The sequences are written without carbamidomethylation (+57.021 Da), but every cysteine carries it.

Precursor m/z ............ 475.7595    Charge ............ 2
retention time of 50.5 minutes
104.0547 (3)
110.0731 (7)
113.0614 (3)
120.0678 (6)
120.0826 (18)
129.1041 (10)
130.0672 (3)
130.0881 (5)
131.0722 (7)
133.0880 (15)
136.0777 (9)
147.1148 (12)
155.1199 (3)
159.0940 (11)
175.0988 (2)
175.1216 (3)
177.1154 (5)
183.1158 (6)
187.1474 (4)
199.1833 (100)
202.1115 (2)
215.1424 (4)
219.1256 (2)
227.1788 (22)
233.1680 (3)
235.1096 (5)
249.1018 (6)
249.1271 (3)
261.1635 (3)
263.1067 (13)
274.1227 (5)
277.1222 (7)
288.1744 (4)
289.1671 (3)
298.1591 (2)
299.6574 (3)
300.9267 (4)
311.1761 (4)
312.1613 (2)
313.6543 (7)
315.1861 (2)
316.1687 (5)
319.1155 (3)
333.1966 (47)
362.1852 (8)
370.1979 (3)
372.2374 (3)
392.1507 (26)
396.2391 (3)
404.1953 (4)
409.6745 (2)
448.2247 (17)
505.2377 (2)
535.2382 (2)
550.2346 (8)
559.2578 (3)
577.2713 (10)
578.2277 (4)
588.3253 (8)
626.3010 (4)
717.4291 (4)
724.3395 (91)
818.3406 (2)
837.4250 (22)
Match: IIFEDWK
P(correct): 0.99
Other contenders: none found
PTMs: none; Error: +14.2 ppm; Explained intensity: 67%; Cleavages seen: 6 of 6; Measured neutral mass: 949.504 Da
Explained peaks:
104.0547 (3) "unassigned"
110.0731 (7) "unassigned"
113.0614 (3) "unassigned"
120.0678 (6) "unassigned"
120.0826 (18) "imm. F"
129.1041 (10) "y1-H2O"
130.0672 (3) "unassigned"
130.0881 (5) "y1-NH3"
131.0722 (7) "unassigned"
133.0880 (15) "unassigned"
136.0777 (9) "unassigned"
147.1148 (12) "y1"
155.1199 (3) "unassigned"
159.0940 (11) "imm. W"
175.0988 (2) "unassigned"
175.1216 (3) "unassigned"
177.1154 (5) "unassigned"
183.1158 (6) "unassigned"
187.1474 (4) "unassigned"
199.1833 (100) "a2"
202.1115 (2) "unassigned"
215.1424 (4) "unassigned"
219.1256 (2) "unassigned"
227.1788 (22) "b2"
233.1680 (3) "int. IF-CO"
235.1096 (5) "unassigned"
249.1018 (6) "unassigned"
249.1271 (3) "int. FE-CO"
261.1635 (3) "int. IF"
263.1067 (13) "unassigned"
274.1227 (5) "unassigned"
277.1222 (7) "int. FE"
288.1744 (4) "unassigned"
289.1671 (3) "unassigned"
298.1591 (2) "unassigned"
299.6574 (3) "unassigned"
300.9267 (4) "unassigned"
311.1761 (4) "unassigned"
312.1613 (2) "unassigned"
313.6543 (7) "unassigned"
315.1861 (2) "y2-H2O"
316.1687 (5) "y2-NH3"
319.1155 (3) "unassigned"
333.1966 (47) "y2"
362.1852 (8) "unassigned"
370.1979 (3) "unassigned"
372.2374 (3) "unassigned"
392.1507 (26) "int. FED"
396.2391 (3) "unassigned"
404.1953 (4) "unassigned"
409.6745 (2) "unassigned"
448.2247 (17) "y3"
505.2377 (2) "int. IFED"
535.2382 (2) "unassigned"
550.2346 (8) "unassigned"
559.2578 (3) "y4-H2O"
577.2713 (10) "y4"
578.2277 (4) "unassigned"
588.3253 (8) "unassigned"
626.3010 (4) "unassigned"
717.4291 (4) "unassigned"
724.3395 (91) "y5"
818.3406 (2) "unassigned"
837.4250 (22) "y6"

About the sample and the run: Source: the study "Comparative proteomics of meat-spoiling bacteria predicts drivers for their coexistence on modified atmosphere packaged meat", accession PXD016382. The proteins were cleaved with trypsin. Mass spectrometer Q Exactive HF-X, fragmentation HCD.